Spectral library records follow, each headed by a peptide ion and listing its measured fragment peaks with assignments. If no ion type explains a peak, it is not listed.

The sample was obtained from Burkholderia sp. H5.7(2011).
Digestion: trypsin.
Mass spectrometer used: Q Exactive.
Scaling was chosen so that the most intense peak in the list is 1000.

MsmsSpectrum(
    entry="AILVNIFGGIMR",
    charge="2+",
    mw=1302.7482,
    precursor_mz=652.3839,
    mzs=np.array([120.081, 157.134, 175.119, 185.129, 185.165, 200.140, 213.159, 214.119, 227.176, 228.135, 289.133, 298.213, 306.160, 327.203, 369.286, 375.204, 397.282, 440.288, 476.267, 511.325, 533.288, 663.328, 680.357, 793.441, 890.451, 907.484, 1006.554, 1119.636]),
    intensities=np.array([70, 553, 177, 765, 190, 75, 101, 80, 22, 66, 37, 569, 44, 188, 40, 42, 54, 22, 57, 62, 319, 38, 797, 283, 75, 1000, 453, 271]),
    ion=["F immonium", "a2", "y1", "b2", "internal LV-CO", "internal NI-CO", "internal LV", "internal VN", "internal IL", "internal NI", "y2-NH3", "b3", "y2", "internal LVN", "a4", "internal NIF", "b4", "internal ILVN", "y4", "b5", "y5", "y6-NH3", "y6", "y7", "y8-NH3", "y8", "y9", "y10"]
)
Estimated probability: 99%